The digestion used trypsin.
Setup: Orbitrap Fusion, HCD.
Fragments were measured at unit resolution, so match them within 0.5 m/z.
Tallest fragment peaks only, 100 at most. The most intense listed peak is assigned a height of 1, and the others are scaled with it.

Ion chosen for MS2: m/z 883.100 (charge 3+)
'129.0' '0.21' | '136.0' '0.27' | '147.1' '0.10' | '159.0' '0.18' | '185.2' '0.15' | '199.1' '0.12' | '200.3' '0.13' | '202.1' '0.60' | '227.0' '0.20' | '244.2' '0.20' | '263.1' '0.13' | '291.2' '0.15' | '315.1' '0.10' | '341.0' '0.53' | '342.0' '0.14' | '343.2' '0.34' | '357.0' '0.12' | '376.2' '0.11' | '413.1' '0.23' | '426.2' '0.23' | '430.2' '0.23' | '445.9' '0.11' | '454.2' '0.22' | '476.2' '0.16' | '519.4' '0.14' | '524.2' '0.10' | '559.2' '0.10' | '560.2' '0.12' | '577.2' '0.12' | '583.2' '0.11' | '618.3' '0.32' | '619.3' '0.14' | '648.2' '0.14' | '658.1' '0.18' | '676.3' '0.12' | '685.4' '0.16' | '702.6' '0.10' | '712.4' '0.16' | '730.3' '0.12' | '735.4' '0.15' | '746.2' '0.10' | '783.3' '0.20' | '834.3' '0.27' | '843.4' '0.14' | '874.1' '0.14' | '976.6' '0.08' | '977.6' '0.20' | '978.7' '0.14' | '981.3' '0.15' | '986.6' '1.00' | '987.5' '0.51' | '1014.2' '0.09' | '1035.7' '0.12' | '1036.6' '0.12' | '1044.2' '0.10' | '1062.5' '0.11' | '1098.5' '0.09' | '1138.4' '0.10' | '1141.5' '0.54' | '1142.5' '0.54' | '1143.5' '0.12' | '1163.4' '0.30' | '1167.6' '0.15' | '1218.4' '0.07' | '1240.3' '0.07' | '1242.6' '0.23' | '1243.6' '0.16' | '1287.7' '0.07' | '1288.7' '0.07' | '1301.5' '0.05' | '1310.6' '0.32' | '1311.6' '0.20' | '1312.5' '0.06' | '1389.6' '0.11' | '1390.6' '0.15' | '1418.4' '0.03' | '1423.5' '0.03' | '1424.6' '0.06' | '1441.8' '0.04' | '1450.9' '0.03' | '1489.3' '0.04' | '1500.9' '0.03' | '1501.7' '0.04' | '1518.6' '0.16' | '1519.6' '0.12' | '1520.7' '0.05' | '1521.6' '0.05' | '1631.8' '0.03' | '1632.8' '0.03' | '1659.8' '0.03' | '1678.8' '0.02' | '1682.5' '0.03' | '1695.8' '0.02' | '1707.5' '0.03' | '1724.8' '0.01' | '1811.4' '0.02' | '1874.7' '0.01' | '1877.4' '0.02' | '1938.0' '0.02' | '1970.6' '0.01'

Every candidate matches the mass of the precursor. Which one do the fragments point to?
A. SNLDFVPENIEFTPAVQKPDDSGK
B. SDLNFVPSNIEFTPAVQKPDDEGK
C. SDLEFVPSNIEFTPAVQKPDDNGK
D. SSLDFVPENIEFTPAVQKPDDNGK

Option A.

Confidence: very strong
Annotated peaks:
ion	m/z
y1	147.1
y3	291.2
y6	618.3
y7	746.2
y11	1141.5
y12	1242.6
y13	1389.6
y14	1518.6
y15	1631.8
y18++	986.6
y18+++	658.1
b2	202.1
b3	315.1
b4	430.2
b5	577.2
b6	676.3
y1-H2O	129.0
y14-H2O	1500.9
y14-NH3	1501.7
y18-H2O++	977.6
b4-NH3	413.1
b5-H2O	559.2
b5-NH3	560.2
y6 isotope	619.3
y12 isotope	1243.6
y14 isotope	1519.6
y15 isotope	1632.8